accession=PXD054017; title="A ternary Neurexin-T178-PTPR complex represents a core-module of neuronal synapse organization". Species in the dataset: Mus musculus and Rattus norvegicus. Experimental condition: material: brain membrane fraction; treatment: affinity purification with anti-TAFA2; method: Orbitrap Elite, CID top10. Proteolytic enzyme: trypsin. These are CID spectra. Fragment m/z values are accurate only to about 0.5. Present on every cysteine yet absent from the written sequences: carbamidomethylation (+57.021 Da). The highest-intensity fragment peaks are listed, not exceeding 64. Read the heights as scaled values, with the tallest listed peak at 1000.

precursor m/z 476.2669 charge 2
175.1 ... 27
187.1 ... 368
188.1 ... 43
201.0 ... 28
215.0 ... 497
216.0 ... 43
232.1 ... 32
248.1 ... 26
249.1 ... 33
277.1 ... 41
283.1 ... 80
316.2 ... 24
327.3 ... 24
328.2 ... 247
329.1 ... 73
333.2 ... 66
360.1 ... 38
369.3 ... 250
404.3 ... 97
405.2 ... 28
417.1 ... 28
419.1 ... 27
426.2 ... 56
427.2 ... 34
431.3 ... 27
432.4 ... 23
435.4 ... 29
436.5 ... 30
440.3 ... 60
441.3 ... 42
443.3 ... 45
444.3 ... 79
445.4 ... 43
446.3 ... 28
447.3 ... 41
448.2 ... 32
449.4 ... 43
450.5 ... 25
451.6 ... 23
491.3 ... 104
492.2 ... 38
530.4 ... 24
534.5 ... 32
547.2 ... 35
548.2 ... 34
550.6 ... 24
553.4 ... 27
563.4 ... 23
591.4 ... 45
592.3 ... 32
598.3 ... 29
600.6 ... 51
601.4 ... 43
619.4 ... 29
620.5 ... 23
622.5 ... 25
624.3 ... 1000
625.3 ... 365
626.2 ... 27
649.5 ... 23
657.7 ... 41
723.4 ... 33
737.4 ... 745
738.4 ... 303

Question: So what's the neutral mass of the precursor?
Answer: 950.519 Da, the result of (m/z minus 1.00728) times 2.

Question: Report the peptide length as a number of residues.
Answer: It contains 7 residues.

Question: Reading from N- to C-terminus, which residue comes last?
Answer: Lysine (K)

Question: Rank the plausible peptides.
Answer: VDLYKWK
Assignment confidence: 90%

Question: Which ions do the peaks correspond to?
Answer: y2 333.2, y4 624.3, y5 737.4, y5^2 369.3, b2 215.0, b3 328.2, b4 491.3, b5 619.4, y3-H2O 443.3, b5-H2O 601.4, a2 187.1, b4 13C 492.2, y4 13C 625.3, y5 13C 738.4